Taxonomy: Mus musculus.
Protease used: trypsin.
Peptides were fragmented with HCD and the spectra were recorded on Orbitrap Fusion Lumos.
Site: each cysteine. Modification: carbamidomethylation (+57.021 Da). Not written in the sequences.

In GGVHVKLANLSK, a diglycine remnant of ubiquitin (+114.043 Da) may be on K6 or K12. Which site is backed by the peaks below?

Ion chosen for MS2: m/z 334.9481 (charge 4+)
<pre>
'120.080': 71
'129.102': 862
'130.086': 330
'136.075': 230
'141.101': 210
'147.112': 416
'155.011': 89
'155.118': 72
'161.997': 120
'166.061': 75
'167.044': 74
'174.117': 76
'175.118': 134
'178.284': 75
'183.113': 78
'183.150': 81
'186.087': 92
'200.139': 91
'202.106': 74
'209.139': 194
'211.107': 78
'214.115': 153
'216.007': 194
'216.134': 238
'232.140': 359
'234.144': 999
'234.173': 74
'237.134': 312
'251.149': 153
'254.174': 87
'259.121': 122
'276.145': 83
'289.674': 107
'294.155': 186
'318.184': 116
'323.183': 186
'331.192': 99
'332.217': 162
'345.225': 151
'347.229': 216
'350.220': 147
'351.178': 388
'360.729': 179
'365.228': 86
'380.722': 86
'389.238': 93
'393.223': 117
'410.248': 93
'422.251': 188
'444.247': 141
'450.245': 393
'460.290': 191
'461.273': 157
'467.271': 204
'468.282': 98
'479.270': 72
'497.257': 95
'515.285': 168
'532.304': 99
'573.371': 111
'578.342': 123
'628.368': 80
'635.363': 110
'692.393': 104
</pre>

Site: K6. Peptide: GGVHVK[GG]LANLSK. The observation of y1 at 147.112, y2 at 234.144 and y3 at 347.229 is consistent with K6 and inconsistent with K12.

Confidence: 99%
Labelled peaks: 147.112: y1, 234.144: y2, 347.229: y3, 174.117: y3^2, 461.273: y4, 532.304: y5, 214.115: b3, 351.178: b4, 450.245: b5, 692.393: b6, 129.102: y1-H2O, 130.086: y1-NH3, 216.134: y2-H2O, 444.247: y4-NH3, 515.285: y5-NH3, 628.368: y6-NH3, 323.183: a4, 422.251: a5, 294.155: internal GVH, 393.223: internal GVHV, 479.270: internal HVK[GG], 578.342: internal VHVK[GG]